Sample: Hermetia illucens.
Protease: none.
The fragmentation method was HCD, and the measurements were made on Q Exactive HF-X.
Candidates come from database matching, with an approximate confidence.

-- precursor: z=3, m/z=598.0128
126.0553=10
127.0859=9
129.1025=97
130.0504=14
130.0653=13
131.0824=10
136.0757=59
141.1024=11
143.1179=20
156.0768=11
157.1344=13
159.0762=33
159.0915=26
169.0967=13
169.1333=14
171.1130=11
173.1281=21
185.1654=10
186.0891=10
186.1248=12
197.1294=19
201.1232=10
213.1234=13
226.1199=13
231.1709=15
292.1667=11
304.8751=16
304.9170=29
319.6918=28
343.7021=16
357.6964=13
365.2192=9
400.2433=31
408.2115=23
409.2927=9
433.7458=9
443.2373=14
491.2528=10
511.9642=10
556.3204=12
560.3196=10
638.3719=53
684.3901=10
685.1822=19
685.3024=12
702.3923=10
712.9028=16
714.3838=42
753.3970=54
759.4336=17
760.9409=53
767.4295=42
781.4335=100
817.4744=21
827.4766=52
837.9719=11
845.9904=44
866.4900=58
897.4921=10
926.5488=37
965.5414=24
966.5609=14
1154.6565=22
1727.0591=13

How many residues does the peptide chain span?
Peptide length = 17 residues.

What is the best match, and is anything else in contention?
* TGLTNRAIVIDGRGHLV	confident, 99%

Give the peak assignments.
a2 = 131.0824, internal-GL-28 = 143.1179, b2 = 159.0762, internal-GL = 171.1130, y2 = 231.1709, y6^2 = 319.6918, b7^2 = 357.6964, internal-GRGH = 408.2115, y8^2 = 433.7458, internal-TNRA = 443.2373, y6 = 638.3719, b13^2 = 684.3901, b14^2 = 712.9028, b7 = 714.3838, y7 = 753.3970, y14^2 = 760.9409, b15^2 = 781.4335, y15^2 = 817.4744, b8 = 827.4766, b16^2 = 837.9719, y16^2 = 845.9904, y8 = 866.4900, b9 = 926.5488, y9 = 965.5414, b11 = 1154.6565

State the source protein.
Large ribosomal subunit protein uL13 (HERILL_LOCUS15721, A0A7R8Z1E7), residues 2 to 18.

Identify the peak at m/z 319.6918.
m/z 319.6918 is identified as y6^2, representing the last 6 residues (GRGHLV), charge 2+.

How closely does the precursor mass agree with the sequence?
Calc. m/z 598.0111, error +2.8 ppm.